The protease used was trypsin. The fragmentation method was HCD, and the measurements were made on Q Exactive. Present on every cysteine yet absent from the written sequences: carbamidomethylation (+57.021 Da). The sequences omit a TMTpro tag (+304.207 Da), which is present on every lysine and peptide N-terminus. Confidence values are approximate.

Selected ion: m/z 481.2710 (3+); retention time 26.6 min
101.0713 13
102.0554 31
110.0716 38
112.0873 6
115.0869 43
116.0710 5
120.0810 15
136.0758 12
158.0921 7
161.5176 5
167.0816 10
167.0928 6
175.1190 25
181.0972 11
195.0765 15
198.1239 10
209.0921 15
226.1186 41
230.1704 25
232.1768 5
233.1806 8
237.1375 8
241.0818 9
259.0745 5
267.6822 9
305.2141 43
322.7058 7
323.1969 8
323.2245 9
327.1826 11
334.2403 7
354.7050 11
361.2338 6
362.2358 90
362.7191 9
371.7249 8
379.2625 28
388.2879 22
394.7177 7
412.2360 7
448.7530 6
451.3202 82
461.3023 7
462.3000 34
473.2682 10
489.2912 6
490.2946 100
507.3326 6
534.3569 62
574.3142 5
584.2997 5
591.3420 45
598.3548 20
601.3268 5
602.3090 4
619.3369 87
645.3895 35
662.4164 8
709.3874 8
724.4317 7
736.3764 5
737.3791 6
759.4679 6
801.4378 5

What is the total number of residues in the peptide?
Peptide length = 7 residues.

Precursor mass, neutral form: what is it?
The calculation (m/z − 1.00728) × 3 returns 1440.791 Da.

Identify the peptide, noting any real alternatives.
* GQEPQM(+15.99)K (confidence 0.99)

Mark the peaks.
451.32: y(1)+
598.35: y(2)+
412.24: y(4)++
362.24: b(1)+
490.29: b(2)+
619.34: b(3)+
534.36: y(2)-CH4SO+
662.42: y(3)-CH4SO+
709.39: y(3)-NH3+
759.47: y(4)-CH4SO+
473.27: b(2)-NH3+
601.33: b(3)-H2O+
602.31: b(3)-NH3+
334.24: a(1)+
462.30: a(2)+
591.34: a(3)+
198.12: PQ-CO internal
226.12: PQ internal
101.07: immonium Q
102.06: immonium E
305.21: whole tag

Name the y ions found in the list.
y1, y2 and y4.